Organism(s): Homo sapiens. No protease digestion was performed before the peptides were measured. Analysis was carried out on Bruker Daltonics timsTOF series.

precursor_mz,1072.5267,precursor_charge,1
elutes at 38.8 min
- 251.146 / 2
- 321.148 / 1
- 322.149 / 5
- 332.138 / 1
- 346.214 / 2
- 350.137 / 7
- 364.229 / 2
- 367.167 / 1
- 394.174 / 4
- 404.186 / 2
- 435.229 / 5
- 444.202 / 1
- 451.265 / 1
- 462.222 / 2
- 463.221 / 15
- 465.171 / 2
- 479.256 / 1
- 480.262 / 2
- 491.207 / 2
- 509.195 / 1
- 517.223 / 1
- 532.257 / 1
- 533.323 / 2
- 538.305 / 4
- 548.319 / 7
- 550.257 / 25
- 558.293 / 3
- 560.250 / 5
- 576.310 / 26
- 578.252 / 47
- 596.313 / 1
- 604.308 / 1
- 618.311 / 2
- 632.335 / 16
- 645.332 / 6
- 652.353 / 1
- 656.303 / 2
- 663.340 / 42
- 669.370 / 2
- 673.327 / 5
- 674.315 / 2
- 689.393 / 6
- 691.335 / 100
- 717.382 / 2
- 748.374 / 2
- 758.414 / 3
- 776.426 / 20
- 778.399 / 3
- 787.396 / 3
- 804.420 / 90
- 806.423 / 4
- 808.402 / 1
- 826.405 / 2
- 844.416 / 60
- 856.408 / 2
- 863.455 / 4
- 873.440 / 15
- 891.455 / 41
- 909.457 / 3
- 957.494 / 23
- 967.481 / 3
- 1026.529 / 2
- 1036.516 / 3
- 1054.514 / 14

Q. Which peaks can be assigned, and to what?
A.
632.335	y5
844.416	y7
957.494	y8
578.252	b5
691.335	b6
804.420	b7
891.455	b8
826.405	y7-H2O
673.327	b6-H2O
873.440	b8-H2O
550.257	a5
663.340	a6
776.426	a7
863.455	a8
1054.514	precursor-H2O
251.146	int HL
350.137	int PDH
364.229	int HLL
451.265	int HLLS
463.221	int LPDH
479.256	int DHLL
576.310	int PDHLL

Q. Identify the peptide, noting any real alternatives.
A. DLPDHLLSY
Confidence in the match: near certain